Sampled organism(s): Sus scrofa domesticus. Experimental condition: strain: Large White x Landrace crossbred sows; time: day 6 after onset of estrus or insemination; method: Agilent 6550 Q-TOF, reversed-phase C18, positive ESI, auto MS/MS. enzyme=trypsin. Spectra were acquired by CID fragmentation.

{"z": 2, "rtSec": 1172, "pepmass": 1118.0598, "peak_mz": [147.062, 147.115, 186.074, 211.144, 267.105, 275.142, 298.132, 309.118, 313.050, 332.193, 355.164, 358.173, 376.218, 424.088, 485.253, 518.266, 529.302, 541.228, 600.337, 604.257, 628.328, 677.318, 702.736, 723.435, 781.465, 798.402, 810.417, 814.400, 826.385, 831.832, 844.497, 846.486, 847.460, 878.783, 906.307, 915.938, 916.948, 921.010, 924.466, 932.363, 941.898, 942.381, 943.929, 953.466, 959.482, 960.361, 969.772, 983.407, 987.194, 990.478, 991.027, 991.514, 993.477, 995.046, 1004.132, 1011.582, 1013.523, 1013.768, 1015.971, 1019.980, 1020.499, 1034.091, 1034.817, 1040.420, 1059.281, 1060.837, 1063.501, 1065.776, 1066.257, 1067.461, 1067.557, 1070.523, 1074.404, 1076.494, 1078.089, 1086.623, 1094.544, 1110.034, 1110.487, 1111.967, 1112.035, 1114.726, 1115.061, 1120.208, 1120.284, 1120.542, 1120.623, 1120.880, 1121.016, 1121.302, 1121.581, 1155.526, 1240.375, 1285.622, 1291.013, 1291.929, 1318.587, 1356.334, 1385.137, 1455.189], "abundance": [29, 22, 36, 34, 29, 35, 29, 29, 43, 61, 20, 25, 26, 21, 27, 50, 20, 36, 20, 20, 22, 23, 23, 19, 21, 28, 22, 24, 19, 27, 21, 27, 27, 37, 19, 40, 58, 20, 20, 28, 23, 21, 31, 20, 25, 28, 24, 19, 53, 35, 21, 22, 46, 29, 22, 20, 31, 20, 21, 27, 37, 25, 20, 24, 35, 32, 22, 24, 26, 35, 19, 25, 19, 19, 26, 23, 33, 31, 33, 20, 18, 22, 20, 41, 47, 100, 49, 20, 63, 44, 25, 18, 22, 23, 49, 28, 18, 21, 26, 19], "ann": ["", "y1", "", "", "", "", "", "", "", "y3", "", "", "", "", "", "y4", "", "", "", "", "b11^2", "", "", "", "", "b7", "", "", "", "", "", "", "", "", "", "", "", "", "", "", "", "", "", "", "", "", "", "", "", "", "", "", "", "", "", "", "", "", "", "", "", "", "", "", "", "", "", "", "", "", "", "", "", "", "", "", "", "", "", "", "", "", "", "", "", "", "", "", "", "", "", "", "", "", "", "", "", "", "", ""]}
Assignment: RQEEAALISQEFSEVWGQK
P(correct): 90%
Elemental formula: C98H151N27O33
Mass error: +3.7 ppm
Bond coverage: 5 of 18
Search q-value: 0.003
Precursor neutral mass: 2234.105 Da